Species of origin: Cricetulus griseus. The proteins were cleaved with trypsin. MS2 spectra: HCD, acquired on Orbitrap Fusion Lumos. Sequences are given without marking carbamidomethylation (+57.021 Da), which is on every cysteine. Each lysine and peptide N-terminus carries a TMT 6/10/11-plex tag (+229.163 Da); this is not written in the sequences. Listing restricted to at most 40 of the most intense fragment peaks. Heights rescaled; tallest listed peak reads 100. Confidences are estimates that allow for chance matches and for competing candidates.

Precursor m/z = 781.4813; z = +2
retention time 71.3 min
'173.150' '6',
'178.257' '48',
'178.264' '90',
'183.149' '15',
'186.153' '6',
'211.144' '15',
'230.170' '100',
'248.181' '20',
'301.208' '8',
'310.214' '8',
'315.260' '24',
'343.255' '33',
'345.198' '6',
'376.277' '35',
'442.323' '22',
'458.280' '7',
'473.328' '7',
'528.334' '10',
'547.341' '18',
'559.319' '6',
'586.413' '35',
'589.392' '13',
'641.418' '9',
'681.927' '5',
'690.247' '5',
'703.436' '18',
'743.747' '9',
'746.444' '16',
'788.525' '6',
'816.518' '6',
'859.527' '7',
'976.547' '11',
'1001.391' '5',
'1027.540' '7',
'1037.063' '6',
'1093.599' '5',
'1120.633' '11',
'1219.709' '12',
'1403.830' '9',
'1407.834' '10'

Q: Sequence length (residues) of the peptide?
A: Peptide length = 9 residues.

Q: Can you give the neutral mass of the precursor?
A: With 1.00728 as the proton mass, (m/z − 1.00728) × 2 = 1560.948 Da.

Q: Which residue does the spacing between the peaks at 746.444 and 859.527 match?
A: Gap: 113.083 | Match: leucine or isoleucine (L/I) | Residue mass: 113.084

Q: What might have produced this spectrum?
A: IVFNLCPLK
Match probability: 99%

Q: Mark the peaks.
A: 230.170 whole tag, 315.260 a1, 343.255 b1, 376.277 y1, 442.323 b2, 586.413 y3, 589.392 b3, 703.436 b4, 746.444 y4, 788.525 a5, 816.518 b5, 859.527 y5, 976.547 b6, 1120.633 y7, 1219.709 y8